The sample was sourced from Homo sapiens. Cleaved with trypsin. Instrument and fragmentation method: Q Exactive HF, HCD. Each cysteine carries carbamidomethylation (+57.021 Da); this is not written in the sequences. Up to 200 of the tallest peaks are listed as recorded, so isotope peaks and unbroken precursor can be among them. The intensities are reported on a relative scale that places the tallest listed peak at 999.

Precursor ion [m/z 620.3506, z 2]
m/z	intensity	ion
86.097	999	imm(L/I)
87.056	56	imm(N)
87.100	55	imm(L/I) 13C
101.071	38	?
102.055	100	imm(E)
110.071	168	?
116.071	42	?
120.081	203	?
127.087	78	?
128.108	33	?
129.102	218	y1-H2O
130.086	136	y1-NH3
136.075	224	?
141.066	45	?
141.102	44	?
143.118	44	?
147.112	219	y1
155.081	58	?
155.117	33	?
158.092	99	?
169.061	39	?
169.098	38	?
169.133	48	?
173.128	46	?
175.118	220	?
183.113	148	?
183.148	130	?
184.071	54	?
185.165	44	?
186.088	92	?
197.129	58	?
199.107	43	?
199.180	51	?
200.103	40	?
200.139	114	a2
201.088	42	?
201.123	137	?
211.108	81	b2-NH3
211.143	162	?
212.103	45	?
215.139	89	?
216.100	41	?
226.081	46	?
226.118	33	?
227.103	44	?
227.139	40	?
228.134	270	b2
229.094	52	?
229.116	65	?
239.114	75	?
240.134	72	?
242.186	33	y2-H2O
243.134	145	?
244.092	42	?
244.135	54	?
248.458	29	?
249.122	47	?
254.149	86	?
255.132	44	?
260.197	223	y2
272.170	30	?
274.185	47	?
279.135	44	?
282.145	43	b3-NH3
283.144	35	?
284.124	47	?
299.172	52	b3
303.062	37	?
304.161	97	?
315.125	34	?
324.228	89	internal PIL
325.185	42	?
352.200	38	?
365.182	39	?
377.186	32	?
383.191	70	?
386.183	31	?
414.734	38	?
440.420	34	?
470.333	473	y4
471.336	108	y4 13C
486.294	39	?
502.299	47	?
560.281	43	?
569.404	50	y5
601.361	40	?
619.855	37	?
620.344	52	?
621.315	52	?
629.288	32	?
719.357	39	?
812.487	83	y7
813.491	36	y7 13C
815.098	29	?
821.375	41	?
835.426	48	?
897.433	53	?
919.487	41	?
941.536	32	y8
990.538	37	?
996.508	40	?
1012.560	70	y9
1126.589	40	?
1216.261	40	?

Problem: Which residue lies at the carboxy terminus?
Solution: That is lysine (K).

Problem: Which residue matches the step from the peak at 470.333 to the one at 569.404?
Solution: Between the peaks lies a gap of 99.071, matching valine (V), for which the residue mass is 99.068.

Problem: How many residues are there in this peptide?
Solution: A total of 11 residues.

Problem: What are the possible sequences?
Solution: INAENEVPILK
P(correct): 0.99

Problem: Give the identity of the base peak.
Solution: Peak at m/z 86.097, assigned imm(L/I): the immonium ion of leucine or isoleucine.

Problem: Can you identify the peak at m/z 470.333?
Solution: The ion y4 accounts for m/z 470.333: the last 4 residues (PILK), charge 1+.

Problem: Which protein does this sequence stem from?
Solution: Centrosomal protein of 170 kDa protein B (CEP170B, Q9Y4F5), residues 1476 to 1486.

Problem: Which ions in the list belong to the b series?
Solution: b2 and b3.